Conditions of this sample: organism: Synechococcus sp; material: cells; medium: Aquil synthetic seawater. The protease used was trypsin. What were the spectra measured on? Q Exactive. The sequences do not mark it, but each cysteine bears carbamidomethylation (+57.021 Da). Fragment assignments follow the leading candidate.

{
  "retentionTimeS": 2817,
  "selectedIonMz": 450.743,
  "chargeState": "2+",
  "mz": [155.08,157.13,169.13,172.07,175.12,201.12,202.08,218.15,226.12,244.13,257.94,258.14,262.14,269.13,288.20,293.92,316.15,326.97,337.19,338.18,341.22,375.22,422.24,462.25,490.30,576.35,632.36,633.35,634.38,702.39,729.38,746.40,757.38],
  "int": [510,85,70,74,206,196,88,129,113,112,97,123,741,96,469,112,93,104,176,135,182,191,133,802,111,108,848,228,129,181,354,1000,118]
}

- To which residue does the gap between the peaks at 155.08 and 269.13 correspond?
  The difference is 114.05, which corresponds to asparagine (N), residue mass 114.04.

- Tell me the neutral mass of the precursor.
  Mass (neutral) 899.471 Da, computed as (m/z − 1.00728) × 2.

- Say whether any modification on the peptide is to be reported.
  No modification to report.

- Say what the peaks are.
  262.14 -> y2; 375.22 -> y3; 462.25 -> y4; 632.36 -> y6; 746.40 -> y7; 422.24 -> y8^2; 155.08 -> b2; 269.13 -> b3; 244.13 -> y2-H2O; 729.38 -> y7-NH3; 172.07 -> NG internal; 201.12 -> LS internal; 258.14 -> GLS internal; 316.15 -> SLD internal

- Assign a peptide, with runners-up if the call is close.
  GPNGLSLDK
Estimated probability: 0.99

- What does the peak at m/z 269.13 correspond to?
  Identity of m/z 269.13: b3 - the first 3 residues (GPN), charge 1+.

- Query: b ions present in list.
  b2 and b3.

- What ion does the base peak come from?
  m/z 746.40 is due to y7, that is, the last 7 residues (NGLSLDK), charge 1+.

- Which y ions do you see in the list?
  y2, y3, y4, y6, y7 and y8.